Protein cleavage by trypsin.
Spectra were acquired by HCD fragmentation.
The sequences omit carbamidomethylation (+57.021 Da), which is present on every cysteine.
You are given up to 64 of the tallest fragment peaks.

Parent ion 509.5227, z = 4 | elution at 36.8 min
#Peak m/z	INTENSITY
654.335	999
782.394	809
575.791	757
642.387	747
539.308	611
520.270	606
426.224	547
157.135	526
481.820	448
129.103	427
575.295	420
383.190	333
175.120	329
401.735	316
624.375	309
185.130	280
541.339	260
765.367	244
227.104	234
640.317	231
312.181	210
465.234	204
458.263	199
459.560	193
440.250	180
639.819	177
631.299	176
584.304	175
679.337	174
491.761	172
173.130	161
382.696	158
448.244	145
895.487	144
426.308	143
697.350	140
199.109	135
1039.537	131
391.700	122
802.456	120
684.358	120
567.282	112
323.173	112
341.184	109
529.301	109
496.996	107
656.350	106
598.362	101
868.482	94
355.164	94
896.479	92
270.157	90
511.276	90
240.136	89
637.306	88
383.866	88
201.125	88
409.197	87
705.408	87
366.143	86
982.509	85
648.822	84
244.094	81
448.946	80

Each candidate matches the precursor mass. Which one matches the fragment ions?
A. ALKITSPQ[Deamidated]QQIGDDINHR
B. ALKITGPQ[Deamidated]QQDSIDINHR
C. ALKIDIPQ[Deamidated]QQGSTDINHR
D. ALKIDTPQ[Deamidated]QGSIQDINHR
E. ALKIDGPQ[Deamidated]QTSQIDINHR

D.

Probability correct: 95%
Peaks accounted for: 175.120 is y1+; 312.181 is y2+; 426.224 is y3+; 539.308 is y4+; 270.157 is y4++; 654.335 is y5+; 782.394 is y6+; 391.700 is y6++; 895.487 is y7+; 448.244 is y7++; 982.509 is y8+; 491.761 is y8++; 1039.537 is y9+; 520.270 is y9++; 584.304 is y10++; 648.822 is y11++; 697.350 is y12++; 465.234 is y12+++; 185.130 is b2+; 426.308 is b4+; 541.339 is b5+; 642.387 is b6+; 868.482 is b8+; 409.197 is y3-NH3+; 637.306 is y5-NH3+; 765.367 is y6-NH3+; 382.696 is y6-H2O++; 383.190 is y6-NH3++; 575.295 is y10-H2O++; 575.791 is y10-NH3++; 639.819 is y11-H2O++; 624.375 is b6-H2O+; 157.135 is a2+; 173.130 is int. SI-CO; 199.109 is int. TP; 201.125 is int. SI; 227.104 is int. PQ[Deamidated]; 244.094 is int. QD; 355.164 is int. PQ[Deamidated]Q; 458.263 is int. KIDT; 640.317 is y11-H2O++ 13C